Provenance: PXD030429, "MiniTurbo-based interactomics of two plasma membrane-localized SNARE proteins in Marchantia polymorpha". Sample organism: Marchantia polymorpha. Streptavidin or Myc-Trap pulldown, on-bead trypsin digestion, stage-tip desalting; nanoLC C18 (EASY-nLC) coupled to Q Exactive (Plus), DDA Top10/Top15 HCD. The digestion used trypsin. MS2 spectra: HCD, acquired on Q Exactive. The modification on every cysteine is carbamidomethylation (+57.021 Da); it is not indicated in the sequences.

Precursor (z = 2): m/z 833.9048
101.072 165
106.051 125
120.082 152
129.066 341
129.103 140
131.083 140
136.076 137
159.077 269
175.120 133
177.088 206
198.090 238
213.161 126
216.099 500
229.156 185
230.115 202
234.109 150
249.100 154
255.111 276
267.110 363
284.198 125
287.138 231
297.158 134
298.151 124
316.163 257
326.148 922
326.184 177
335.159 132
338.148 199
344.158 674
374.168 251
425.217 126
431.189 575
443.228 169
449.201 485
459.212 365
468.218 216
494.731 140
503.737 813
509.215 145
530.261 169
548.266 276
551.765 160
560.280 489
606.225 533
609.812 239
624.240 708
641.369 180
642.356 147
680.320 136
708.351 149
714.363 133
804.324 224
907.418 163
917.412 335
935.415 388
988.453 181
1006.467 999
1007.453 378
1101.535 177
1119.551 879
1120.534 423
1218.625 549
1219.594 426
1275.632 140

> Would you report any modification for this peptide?
No, nothing to report.

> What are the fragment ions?
101.072,int. AG-CO
106.051,y1
129.066,int. AG
159.077,y2-H2O
177.088,y2
213.161,int. LV
216.099,y3-H2O
230.115,int. TGA
234.109,y3
249.100,b2-H2O
267.110,b2
284.198,int. ALV
287.138,int. GTGA
335.159,y4
338.148,b3
374.168,y5-H2O
431.189,y6-H2O
449.201,y6
459.212,b9-H2O++
468.218,b9++
494.731,b10-H2O++
503.737,b10++
509.215,b5
530.261,y7-H2O
548.266,y7
551.765,b11-NH3++
560.280,b11++
606.225,b6-H2O
609.812,b12++
624.240,b6
708.351,b15-H2O++
804.324,b8-H2O
917.412,b9-H2O
988.453,b10-H2O
1006.467,b10
1101.535,b11-H2O
1119.551,b11
1218.625,b12
1275.632,b13

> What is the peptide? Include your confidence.
EHAGNDPTIALVGGTGAS
Est. probability: 99%

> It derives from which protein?
BAT2 N-terminal domain-containing protein (AXG93_4291s1000, A0A176VQG3), residues 140 to 157; the same sequence is also encoded elsewhere (other genes: 1).

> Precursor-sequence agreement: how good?
Expected m/z 833.9052; deviation -0.5 ppm.

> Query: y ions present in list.
y1, y2, y3, y4, y6 and y7.

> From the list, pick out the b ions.
b2, b3, b5, b6, b9, b10, b11, b12 and b13.